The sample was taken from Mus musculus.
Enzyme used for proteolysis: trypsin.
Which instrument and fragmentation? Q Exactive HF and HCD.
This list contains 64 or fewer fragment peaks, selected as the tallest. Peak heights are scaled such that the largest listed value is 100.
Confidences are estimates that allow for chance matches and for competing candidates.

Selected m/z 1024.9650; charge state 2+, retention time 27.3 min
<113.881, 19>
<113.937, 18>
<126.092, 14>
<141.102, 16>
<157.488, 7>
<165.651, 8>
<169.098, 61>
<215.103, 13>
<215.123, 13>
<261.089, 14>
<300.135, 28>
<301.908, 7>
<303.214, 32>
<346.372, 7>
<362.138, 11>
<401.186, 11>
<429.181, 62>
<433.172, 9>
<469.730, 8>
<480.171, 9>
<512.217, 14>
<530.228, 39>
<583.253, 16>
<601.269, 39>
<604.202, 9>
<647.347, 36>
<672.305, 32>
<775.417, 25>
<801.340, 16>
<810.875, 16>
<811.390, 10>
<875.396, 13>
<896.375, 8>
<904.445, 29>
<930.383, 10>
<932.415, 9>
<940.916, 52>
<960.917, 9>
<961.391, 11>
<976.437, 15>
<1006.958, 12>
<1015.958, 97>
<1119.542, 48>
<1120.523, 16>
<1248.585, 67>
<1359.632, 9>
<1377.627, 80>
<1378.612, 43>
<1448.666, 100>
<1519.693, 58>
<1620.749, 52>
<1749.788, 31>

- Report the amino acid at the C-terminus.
  Lysine, symbol K.

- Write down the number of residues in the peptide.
  Its length is 18 residues.

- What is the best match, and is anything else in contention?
    PAMETAAEENTEQSQERK: 99%

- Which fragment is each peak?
  141.102: a(2); 169.098: b(2); 261.089: internal ME; 300.135: b(3); 303.214: y(2); 362.138: internal MET; 401.186: a(4); 429.181: b(4); 433.172: internal AMET; 512.217: b(5)-18; 530.228: b(5); 583.253: b(6)-18; 601.269: b(6); 647.347: y(5); 672.305: b(7); 775.417: y(6); 801.340: b(8); 810.875: y(14)(2+); 875.396: y(15)(2+); 904.445: y(7); 930.383: b(9); 932.415: y(16)-17(2+); 940.916: y(16)(2+); 976.437: y(17)(2+); 1015.958: parent-18(2+); 1119.542: y(9); 1248.585: y(10); 1359.632: y(11)-18; 1377.627: y(11); 1448.666: y(12); 1519.693: y(13); 1620.749: y(14); 1749.788: y(15)

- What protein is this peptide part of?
  Neuronal membrane glycoprotein M6-b (Gpm6b, P35803), residues 3 to 20.